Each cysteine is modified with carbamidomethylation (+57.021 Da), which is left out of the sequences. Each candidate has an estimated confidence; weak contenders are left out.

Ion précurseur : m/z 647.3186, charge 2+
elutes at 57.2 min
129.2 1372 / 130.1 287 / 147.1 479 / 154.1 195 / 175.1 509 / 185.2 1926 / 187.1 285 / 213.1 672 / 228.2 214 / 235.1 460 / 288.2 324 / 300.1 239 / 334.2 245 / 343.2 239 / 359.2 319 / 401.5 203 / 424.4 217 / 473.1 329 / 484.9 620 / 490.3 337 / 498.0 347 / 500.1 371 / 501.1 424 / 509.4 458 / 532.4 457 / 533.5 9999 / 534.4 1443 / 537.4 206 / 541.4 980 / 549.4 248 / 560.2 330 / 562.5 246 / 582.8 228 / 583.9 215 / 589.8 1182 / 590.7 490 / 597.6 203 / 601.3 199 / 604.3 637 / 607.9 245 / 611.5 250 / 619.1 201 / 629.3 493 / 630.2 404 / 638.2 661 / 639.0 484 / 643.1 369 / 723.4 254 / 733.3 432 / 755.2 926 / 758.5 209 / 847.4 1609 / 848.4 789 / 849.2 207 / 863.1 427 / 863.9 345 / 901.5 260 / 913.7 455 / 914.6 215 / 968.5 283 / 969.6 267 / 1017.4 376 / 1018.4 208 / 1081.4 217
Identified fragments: 175.1 (y1) | 185.2 (a2) | 213.1 (b2) | 288.2 (y2) | 300.1 (b3) | 359.2 (y3) | 490.3 (y4) | 541.4 (y9^2) | 604.3 (y5) | 733.3 (y6) | 847.4 (y7) | 848.4 (y7 isotope) | 1081.4 (y9)
Putative peptide: IVSM(+15.99)NENMALR - 99%
PTMs: oxidation on M4; Formula: C52H92N16O18S2; Monoisotopic mass: 1292.6217 Da; Bond coverage: 9 of 10; Source protein: Phosphatidate cytidylyltransferase, mitochondrial (Tamm41, Q3TUH1); Taxon: Mus musculus; Observed mass: 1292.623 Da

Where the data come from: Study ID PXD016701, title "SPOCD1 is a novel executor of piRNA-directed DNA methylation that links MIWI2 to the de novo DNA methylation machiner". Source organism: Mus musculus. Conditions of this sample: material: foetal testis; time: embryonic day 16.5; genotype: wild type; treatment: benzonase; extract: anti-HA immunoprecipitation. Cleavage enzyme: trypsin. Which instrument and fragmentation? Orbitrap Fusion Lumos and HCD. Fragments were measured at unit resolution, so match them within 0.5 m/z.